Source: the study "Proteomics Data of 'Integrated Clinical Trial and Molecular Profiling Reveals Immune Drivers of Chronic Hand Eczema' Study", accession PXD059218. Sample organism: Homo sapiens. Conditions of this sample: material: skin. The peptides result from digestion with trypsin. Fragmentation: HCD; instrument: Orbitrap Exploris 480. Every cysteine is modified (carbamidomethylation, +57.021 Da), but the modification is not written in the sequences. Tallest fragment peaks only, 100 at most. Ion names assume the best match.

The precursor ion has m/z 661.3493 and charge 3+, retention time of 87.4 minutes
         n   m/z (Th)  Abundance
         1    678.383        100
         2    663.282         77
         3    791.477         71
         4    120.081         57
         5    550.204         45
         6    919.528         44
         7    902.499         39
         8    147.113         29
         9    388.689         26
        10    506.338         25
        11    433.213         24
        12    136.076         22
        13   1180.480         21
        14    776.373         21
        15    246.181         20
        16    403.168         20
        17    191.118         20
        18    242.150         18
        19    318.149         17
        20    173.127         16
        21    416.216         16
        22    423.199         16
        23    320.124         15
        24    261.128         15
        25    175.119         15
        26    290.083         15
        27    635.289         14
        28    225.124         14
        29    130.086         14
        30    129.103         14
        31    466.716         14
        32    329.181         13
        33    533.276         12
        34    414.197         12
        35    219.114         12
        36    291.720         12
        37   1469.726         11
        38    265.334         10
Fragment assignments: 147.11 = y1 | 246.18 = y2 | 506.34 = y4 | 678.38 = y6 | 791.48 = y7 | 919.53 = y8 | 261.13 = b2 | 550.20 = b4 | 663.28 = b5 | 776.37 = b6 | 129.10 = y1-H2O | 130.09 = y1-NH3 | 902.50 = y8-NH3 | 635.29 = a5 | 242.15 = int LQ | 290.08 = int CE | 320.12 = int GDF | 329.18 = int SLQ | 403.17 = int CEI | 414.20 = int QIGD | 416.22 = int SSLQ | 433.21 = int IGDF | 120.08 = immonium F
ID: IM(+15.99)CEILSSLQIGDFLVK, 99%
Modified residues: oxidation on M2; Elemental formula: C88H148N20O27S2; Theoretical neutral mass: 1981.0264 Da; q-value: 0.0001; Protein match: Histidine--tRNA ligase, cytoplasmic (HARS1, P12081); Taxon: Homo sapiens; Neutral mass: 1981.026 Da; Order not shown by the fragments: I1-M2, C3-E4, S7-L9, G12-D13, F14-L15